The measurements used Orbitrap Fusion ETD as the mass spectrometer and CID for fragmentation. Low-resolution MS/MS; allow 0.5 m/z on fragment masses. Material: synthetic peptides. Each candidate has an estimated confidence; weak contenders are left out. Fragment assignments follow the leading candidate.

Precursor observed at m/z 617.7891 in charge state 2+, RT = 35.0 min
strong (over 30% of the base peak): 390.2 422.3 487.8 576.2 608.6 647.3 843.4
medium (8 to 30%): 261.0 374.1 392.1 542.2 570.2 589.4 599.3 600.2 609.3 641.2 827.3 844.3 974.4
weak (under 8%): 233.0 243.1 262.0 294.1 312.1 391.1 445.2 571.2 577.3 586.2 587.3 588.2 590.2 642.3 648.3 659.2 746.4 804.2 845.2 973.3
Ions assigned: 262.0 (y2); 390.2 (y3); 576.2 (y4); 647.3 (y5); 746.4 (y6); 843.4 (y7); 422.3 (y7^2); 974.4 (y8); 487.8 (y8^2); 261.0 (b2); 392.1 (b3); 588.2 (b5); 659.2 (b6); 973.3 (b8); 243.1 (b2-18); 374.1 (b3-18); 570.2 (b5-18); 641.2 (b6-18); 827.3 (b7-18); 233.0 (a2); 608.6 (parent-18^2); 391.1 (y3 iso1); 577.3 (y4 iso1); 642.3 (b6-18 iso1); 648.3 (y5 iso1); 844.3 (y7 iso1)
Possible sequences:
#1 EMMPVAWQSR, probability 0.99
Modified residues: none
Elemental formula: C53H83N15O15S2
Error: +0.2 ppm
Matched intensity: 82%
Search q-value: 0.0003
Order not fixed by the main ion series: E1-M2, S9-R10